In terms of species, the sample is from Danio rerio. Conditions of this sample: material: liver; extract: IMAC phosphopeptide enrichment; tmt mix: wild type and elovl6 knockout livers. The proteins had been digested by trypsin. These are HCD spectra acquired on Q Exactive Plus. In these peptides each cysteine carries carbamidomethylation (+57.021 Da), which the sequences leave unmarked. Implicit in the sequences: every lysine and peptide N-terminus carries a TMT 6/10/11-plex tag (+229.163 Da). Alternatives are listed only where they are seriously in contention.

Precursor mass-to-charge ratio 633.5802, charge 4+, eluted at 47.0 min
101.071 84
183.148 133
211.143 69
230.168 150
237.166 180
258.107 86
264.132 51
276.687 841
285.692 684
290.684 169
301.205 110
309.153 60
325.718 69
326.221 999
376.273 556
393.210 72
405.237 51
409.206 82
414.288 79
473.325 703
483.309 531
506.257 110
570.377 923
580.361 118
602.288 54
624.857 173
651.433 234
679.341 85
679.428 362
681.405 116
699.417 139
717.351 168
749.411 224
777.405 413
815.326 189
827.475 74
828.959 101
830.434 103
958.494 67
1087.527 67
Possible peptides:
- ALS(ph)PVPLES(ph)PPNIQEPPK, 99%
Modified residues: phosphorylation on S3 and phosphorylation on S9
Cleavages seen: 9 of 17
Source protein: Ras GTPase-activating protein-binding protein 2 isoform X1 (g3bp2a, A0AC58J3I1)
Protein's organism: Danio rerio
Stretches of unproven order: S3-V5, P6-S9, P10-I13
Marked peaks: imm. Q = 101.071 | internal PL-CO = 183.148 | internal PL = 211.143 | intact tag = 230.168 | y2²⁺ = 237.166 | internal QE = 258.107 | y3²⁺ = 285.692 | b1 = 301.205 | internal PPN = 309.153 | y1 = 376.273 | y5-H2O²⁺ = 405.237 | b2 = 414.288 | y2 = 473.325 | b3-H3PO4 = 483.309 | y3 = 570.377 | b4-H3PO4 = 580.361 | y9²⁺ = 624.857 | internal PPNIQE = 679.341 | b5-H3PO4 = 679.428 | y4-H2O = 681.405 | y4 = 699.417 | a5 = 749.411 | b5 = 777.405 | y5 = 827.475 | y13-H3PO4²⁺ = 828.959